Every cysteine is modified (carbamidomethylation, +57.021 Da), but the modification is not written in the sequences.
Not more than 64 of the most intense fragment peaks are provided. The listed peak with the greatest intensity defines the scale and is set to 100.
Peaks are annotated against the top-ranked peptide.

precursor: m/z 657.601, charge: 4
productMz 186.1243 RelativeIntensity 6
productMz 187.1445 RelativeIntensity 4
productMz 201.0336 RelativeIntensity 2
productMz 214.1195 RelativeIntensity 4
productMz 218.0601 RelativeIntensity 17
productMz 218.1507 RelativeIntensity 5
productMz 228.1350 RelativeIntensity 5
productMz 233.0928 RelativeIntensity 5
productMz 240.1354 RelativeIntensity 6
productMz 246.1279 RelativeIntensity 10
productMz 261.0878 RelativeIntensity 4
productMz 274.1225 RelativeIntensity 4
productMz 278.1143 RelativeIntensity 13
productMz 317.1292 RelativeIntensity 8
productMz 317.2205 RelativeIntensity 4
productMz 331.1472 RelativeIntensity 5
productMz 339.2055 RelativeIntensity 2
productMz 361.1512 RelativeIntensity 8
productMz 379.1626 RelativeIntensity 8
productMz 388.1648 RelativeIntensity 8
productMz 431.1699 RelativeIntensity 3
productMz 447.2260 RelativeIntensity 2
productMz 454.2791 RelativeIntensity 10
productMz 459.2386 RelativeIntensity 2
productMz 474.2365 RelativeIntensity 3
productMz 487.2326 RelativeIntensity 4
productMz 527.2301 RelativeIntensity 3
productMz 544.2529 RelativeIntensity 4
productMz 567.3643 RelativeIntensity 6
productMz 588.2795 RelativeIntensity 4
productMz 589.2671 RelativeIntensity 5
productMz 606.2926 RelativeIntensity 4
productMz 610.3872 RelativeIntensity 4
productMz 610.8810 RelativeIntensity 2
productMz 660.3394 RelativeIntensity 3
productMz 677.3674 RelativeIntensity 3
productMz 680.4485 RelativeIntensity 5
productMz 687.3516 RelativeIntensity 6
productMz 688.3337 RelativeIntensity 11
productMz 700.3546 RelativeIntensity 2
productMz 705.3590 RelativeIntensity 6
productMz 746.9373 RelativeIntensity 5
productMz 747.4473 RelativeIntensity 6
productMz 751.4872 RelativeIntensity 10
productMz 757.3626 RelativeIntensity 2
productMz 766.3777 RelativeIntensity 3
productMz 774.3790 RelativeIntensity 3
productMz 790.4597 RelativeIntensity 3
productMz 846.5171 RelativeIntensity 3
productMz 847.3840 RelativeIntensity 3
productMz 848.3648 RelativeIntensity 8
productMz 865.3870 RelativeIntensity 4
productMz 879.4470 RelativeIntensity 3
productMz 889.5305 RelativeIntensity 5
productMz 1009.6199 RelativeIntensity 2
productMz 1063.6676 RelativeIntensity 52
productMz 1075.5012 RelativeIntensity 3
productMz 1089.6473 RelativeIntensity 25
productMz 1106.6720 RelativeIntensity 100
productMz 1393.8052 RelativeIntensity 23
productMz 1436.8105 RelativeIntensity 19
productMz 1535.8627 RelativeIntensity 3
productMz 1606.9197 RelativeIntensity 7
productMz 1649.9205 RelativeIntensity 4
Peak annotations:
NV-CO internal: 186.1243
NV internal: 214.1195
GC internal: 218.0601
y(2): 218.1507
LN internal: 228.1350
CL-CO internal: 246.1279
b(2)-NH3: 261.0878
CL internal: 274.1225
b(2): 278.1143
GVC internal: 317.1292
y(3): 317.2205
GCI internal: 331.1472
b(3)-H2O: 361.1512
b(3): 379.1626
CLN internal: 388.1648
NVGC internal: 431.1699
y(4): 454.2791
b(4)-H2O: 474.2365
VCLN internal: 487.2326
y(5): 567.3643
b(6)-H2O: 588.2795
b(6)-NH3: 589.2671
b(6): 606.2926
y(11)^2: 610.3872
a(7): 677.3674
y(6): 680.4485
b(7)-H2O: 687.3516
b(7)-NH3: 688.3337
b(7): 705.3590
y(7): 751.4872
b(8)-H2O: 847.3840
b(8)-NH3: 848.3648
b(8): 865.3870
y(9): 1009.6199
b(10)-NH3: 1075.5012
y(10)-NH3: 1089.6473
y(10): 1106.6720
y(13): 1436.8105
y(15): 1649.9205
Match: YNTLGGVCLNVGCIPSK(+43.01)ALLHVAK (90%)
Modifications: carbamylation on K17
Matched intensity: 70%
Cleavages seen: 16 of 23
Neutral mass: 2626.375 Da

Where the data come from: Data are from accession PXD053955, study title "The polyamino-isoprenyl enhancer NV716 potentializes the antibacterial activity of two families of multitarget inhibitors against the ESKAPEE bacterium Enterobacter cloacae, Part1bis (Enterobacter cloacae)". Taxonomy: Enterobacter cloacae. Experimental condition: strain: ATCC 23355; material: cell lysate; extract: streptavidin enrichment of click-labelled proteins. The digest was prepared with trypsin. Spectrometer: Q Exactive Plus. The peak lists were processed by MaxQuant, which moves fragments of known charge to their 1+ m/z.